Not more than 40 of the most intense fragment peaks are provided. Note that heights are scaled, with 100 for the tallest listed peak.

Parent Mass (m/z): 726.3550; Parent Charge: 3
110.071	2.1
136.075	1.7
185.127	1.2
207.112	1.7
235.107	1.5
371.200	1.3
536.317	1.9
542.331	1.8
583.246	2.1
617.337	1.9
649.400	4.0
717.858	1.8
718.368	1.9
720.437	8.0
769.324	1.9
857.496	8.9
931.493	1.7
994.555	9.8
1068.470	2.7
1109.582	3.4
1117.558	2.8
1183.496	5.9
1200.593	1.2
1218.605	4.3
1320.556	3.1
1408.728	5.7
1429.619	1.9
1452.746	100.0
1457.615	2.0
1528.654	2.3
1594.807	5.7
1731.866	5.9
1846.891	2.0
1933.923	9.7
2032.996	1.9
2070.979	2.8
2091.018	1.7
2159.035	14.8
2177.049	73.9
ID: SGVSDHWALDDHHALHLTR[Label:13C(6)15N(4)] (near certain)
Modified residues: a heavy SILAC label on R19; Precursor error: -0.3 ppm; Explained intensity: 54%; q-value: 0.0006; Species: Homo sapiens; Residues the ladder does not order: S1-G2, A8-D10, H16-T18
Peak labels: 110.071 is imm(H); 185.127 is y_1; 536.317 is y_4; 583.246 is b_6; 649.400 is y_5; 720.437 is y_6; 769.324 is b_7; 857.496 is y_7; 994.555 is y_8; 1068.470 is b_10; 1109.582 is y_9; 1183.496 is b_11; 1320.556 is b_12; 1408.728 is y_12; 1429.619 is a_13; 1457.615 is b_13; 1528.654 is b_14; 1594.807 is y_13; 1731.866 is y_14; 1846.891 is y_15; 1933.923 is y_16; 2032.996 is y_17; 2177.049 is prec

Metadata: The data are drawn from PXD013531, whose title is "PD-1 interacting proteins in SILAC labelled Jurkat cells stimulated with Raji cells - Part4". Taxon: Homo sapiens. Sample conditions: strain: Jurkat T cells with heavy-labelled Raji B cells; material: PD-1-OST affinity-purified complexes from cell lysate; extract: Strep-Tactin affinity purification. Cleaved with trypsin. Spectrometer: Orbitrap Fusion Lumos. Processing: isotope clusters collapsed and converted to charge 1; other peaks left as measured.